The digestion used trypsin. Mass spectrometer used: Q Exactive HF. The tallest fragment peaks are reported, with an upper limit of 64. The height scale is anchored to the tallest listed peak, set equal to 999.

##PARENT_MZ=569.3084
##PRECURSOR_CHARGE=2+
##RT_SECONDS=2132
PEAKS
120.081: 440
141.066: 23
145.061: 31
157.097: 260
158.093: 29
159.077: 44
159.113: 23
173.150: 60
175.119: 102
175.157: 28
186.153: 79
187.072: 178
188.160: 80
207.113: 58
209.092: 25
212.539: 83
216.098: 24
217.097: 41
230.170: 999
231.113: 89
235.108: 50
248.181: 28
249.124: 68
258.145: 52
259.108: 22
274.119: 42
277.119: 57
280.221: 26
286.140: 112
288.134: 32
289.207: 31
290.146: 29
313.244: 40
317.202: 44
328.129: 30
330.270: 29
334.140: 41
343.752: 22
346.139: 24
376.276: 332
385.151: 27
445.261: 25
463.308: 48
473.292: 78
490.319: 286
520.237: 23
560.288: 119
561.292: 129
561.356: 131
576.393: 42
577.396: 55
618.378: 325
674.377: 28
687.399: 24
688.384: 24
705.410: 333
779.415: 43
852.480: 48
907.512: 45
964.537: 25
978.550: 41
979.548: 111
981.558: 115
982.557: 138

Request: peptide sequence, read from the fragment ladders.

Precursor m/z = 569.3084, charge = 2+, neutral mass = 1136.602 Da.

The y ions, taken from the C-terminus, build up from water plus a proton (19.018):
y1 376.276: +357.258 = K(+229.16)
y2 490.319: +114.043 = N
y3 561.356: +71.037 = A
y4 618.378: +57.022 = G
y5 705.410: +87.032 = S
y6 852.480: +147.070 = F
The last y ion falls 285.13 short of MH+, which corresponds to tentatively E + R, or V + W, order unknown

Starting from a proton (1.007), the b series reads from the N-terminus:
b? 157.097: +156.090 = tentatively R, or G + V, order unknown
b? 286.140: +129.043 = E
b? 520.237: +234.097 = tentatively A + Y, or F + S, or H + P, order unknown

That gives {156.090}EFSGANK(tmt); these steps do not settle the rest.

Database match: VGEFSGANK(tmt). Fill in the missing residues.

The gap of 156.090 is VG, calculated 156.090.
The peptide's calculated mass is 1136.603 Da.

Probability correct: 99%
Ions assigned:
230.170	cleaved tag
120.081	Imm-F
705.410	y5+
376.276	y1+
618.378	y4+
490.319	y2+
157.097	b2+
187.072	int(GE)
561.356	y3+
286.140	b3+
473.292	y2-NH3+
249.124	int(EF-CO)
207.113	int(FS-CO)
277.119	int(EF)
258.145	a3+
235.108	int(FS)
852.480	y6+
159.077	int(GE-CO)
217.097	int(FS-H2O)
334.140	int(GEF)
145.061	int(SG)
216.098	int(SGA)
687.399	y5-H2O+
688.384	y5-NH3+
520.237	b5+
259.108	int(EF-H2O)